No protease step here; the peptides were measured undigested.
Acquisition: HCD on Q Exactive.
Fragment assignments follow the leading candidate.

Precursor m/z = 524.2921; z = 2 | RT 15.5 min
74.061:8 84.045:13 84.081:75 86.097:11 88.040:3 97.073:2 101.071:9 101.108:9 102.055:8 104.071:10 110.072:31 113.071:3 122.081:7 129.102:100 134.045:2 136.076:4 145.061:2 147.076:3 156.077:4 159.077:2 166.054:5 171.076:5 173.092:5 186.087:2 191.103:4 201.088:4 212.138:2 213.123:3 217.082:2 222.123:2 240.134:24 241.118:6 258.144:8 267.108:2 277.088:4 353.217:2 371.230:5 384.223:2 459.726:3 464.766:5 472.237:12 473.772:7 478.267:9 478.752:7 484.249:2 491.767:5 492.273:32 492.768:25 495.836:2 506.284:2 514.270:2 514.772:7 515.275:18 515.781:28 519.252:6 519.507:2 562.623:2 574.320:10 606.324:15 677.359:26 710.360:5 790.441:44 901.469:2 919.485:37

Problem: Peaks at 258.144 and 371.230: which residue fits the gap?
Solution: The interval measures 113.086 and matches leucine or isoleucine (L/I), residue mass 113.084.

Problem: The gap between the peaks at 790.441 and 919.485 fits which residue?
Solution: The two peaks differ by 129.044; this matches glutamate (E), residue mass 129.043.

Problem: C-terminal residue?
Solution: The residue is threonine (T).

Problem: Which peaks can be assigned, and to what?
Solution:
  84.08 immonium K-NH3
  790.44 y7
  919.49 y8
  515.78 parent-NH3^2
  677.36 y6
  240.13 b2-H2O
  606.32 y5
  84.05 immonium E-H2O
  86.10 immonium L/I
  101.07 immonium Q
  478.27 y4
  101.11 a1
  74.06 immonium T
  258.14 b2
  102.06 y1-H2O
  241.12 b2-NH3
  371.23 b3
  464.77 b8^2
  213.12 b4-NH3^2
  901.47 y8-H2O
  353.22 b3-H2O

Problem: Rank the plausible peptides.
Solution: KELAQTTRT
Probability: 99%

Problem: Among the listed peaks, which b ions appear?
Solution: b2, b3 and b8.

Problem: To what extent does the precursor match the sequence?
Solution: Theory gives m/z 524.2933; the error is then -2.3 ppm.

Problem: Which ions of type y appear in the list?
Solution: y4, y5, y6, y7 and y8.